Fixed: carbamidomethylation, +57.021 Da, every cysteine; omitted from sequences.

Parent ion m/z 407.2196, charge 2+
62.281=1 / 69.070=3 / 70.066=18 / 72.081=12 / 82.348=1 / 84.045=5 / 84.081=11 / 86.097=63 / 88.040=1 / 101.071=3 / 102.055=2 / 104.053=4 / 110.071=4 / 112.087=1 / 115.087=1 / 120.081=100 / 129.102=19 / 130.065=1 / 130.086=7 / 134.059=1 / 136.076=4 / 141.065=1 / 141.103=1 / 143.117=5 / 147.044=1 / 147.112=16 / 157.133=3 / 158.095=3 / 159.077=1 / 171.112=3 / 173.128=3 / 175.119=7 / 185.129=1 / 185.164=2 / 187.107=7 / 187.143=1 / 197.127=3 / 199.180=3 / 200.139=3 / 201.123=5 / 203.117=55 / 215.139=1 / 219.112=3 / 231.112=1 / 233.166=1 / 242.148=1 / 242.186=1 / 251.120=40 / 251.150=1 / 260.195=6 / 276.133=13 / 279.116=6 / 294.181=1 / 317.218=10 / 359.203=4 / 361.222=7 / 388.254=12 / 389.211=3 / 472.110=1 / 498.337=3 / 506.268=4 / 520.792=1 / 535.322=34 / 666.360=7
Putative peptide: FMFAGLK (prob. 0.99)
Modifications: none | Molecular formula: C40H60N8O8S | Monoisotopic mass: 812.4255 Da | Mass error: -1.0 ppm | Matched intensity: 66% | Cleavages seen: 6 of 6 | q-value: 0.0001 | Measured neutral mass: 812.425 Da | Stretches of unproven order: none
Matched peaks: 120.081 -> immonium F, 86.097 -> immonium L/I, 251.120 -> a2, 535.322 -> y5, 129.102 -> y1-H2O, 147.112 -> y1, 276.133 -> int FAG, 388.254 -> y4, 84.081 -> immonium K-NH3, 317.218 -> y3, 130.086 -> y1-NH3, 666.360 -> y6, 279.116 -> b2, 260.195 -> y2, 143.117 -> int GL-CO, 104.053 -> immonium M, 171.112 -> int GL, 219.112 -> int FA, 242.186 -> y2-H2O, 242.148 -> int AGL

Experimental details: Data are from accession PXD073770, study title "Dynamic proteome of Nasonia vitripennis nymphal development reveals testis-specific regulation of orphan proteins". This one is from Nasonia vitripennis. Protease: trypsin. Acquisition was done on Q Exactive HF.